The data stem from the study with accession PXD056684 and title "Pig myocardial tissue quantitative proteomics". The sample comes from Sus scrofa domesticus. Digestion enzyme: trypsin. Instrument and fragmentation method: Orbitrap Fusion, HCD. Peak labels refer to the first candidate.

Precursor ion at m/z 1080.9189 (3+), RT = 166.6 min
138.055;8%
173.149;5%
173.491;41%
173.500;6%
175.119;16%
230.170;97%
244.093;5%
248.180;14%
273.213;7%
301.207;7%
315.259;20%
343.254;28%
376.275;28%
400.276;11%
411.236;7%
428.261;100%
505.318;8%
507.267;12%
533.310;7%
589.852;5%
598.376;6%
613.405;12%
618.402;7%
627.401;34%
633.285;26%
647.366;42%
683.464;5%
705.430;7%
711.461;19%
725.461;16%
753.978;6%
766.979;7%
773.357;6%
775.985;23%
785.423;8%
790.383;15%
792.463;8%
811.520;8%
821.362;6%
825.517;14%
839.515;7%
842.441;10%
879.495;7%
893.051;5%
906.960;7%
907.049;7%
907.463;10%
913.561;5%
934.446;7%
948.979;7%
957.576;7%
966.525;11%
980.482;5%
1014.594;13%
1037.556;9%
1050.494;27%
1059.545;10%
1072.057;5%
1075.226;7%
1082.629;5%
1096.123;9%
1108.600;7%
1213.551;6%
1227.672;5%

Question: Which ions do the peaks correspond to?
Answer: 175.119 -> y1 +R; 507.267 -> y4 +AFN; 790.383 -> y7 +PGE; 1050.494 -> y9 +PY; 1213.551 -> y10 +Y; 343.254 -> b1 +[TMT6plex]-L; 400.276 -> b2 +G; 598.376 -> b4 +PT; 711.461 -> b5 +L; 839.515 -> b6 +Q; 627.401 -> b8^2+ +GK[TMT6plex]; 725.461 -> b10^2+ +PV; 775.985 -> b11^2+ +T; 825.517 -> b12^2+ +V; 907.049 -> b13^2+ +Y; 957.576 -> b14^2+ +T; 1014.594 -> b15^2+ +N; 1096.123 -> b16^2+ +Y; 773.357 -> y7-NH3; 618.402 -> b8-H2O^2+; 766.979 -> b11-H2O^2+; 315.259 -> a1; 683.464 -> a5; 811.520 -> a6; 230.170 -> whole tag

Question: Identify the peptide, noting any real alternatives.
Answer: [TMT6plex]-LGPTLQGK[TMT6plex]PVTVYTNYPYPGEAFNR
Chance of being right: 0.99
Not ruled out: n/a
Likely co-fragmented peptide: [TMT6plex]-AC[Carbamidomethyl]GDSTLTQITAGLDPVGR (2+), giving 428.261 -> y4; 633.285 -> b4; 821.362 -> b6; 934.446 -> b7; 1227.672 -> y12